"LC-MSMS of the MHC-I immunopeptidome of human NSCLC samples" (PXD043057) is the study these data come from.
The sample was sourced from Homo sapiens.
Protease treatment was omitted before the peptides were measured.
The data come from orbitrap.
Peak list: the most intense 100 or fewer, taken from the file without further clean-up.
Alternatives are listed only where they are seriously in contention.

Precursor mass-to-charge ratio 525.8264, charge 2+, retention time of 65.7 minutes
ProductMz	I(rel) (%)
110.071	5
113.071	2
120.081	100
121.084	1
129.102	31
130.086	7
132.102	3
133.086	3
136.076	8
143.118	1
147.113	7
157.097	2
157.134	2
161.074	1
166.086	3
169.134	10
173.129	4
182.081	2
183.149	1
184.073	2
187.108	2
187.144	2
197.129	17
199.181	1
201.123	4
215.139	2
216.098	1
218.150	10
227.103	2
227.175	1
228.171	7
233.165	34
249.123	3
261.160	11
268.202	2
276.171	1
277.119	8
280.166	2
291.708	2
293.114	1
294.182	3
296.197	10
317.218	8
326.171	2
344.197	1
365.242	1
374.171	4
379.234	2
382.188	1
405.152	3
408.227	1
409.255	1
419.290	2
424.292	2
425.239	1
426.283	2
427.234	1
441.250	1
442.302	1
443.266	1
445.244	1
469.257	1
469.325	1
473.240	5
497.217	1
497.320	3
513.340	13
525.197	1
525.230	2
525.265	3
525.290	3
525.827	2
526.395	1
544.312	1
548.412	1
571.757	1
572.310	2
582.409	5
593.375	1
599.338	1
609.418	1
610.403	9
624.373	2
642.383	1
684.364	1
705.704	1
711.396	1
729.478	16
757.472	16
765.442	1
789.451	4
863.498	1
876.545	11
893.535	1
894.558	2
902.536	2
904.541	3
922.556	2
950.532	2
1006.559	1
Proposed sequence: GVLRALFFK
Est. probability: 0.99
Mods: none; Formula: C52H83N13O10; Matched intensity: 47%; Bond coverage: 6 of 8; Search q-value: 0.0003; Source protein: Tuberin (TSC2, P49815); Organism: Homo sapiens; Precursor neutral mass: 1049.638 Da
Peak labels:
mz,ion
120.081,imm(F)
129.102,a2
729.478,a7
757.472,b7
876.545,a8
610.403,b6
147.113,y1
130.086,y1-NH3
582.409,a6
294.182,y2
904.541,b8
497.320,b5
894.558,y7
525.827,precursor^2
426.283,b4
157.097,b2
441.250,y3
469.325,a5
121.084,imm(F)+i
593.375,b6-NH3
276.171,y2-H2O
409.255,b4-NH3
Further peaks fit a co-eluting peptide: FLFEPVVKA, 2+, precursor 525.31. Ions: y2 218.150, b2 261.160, y3 317.218, b3 408.227, y5 513.340, y6 642.383, y7 789.451, y8 902.536